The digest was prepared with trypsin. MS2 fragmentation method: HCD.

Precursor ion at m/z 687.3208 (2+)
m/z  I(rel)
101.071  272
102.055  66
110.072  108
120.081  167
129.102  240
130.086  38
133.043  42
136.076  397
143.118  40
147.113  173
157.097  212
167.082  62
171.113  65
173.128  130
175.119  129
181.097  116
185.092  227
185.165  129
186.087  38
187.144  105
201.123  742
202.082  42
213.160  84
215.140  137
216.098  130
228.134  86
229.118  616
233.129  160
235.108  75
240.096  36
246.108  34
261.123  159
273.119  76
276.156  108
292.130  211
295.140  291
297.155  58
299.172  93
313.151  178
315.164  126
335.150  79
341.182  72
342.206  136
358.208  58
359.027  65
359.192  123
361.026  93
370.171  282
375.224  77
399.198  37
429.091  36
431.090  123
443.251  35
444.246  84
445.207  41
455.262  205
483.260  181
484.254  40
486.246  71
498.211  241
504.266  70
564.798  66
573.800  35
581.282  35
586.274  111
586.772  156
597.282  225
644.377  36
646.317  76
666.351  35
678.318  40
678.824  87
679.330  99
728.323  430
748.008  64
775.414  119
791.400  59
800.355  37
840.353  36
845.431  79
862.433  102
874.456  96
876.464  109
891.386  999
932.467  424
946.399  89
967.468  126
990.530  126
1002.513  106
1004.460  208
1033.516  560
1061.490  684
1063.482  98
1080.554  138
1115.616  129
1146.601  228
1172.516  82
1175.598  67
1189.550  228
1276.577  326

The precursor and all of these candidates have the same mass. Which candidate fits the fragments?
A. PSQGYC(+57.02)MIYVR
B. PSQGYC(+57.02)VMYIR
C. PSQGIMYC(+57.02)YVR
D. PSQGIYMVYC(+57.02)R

D (PSQGIYMVYC(+57.02)R).

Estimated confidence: 99%
Assigned peaks: imm(Q) (101.071) | imm(C(cam)) (133.043) | imm(Y) (136.076) | a2 (157.097) | b2-H2O (167.082) | y1 (175.119) | b2 (185.092) | int(SQG) (273.119) | b3-H2O (295.140) | int(QGI) (299.172) | b3 (313.151) | y2 (335.150) | b4 (370.171) | a5 (455.262) | b5 (483.260) | y3 (498.211) | y4 (597.282) | b6 (646.317) | precursor-H2O 2+ (678.318) | y5 (728.323) | y6 (891.386) | y7 (1004.460) | y8 (1061.490) | y9-NH3 (1172.516) | y9 (1189.550) | y10 (1276.577)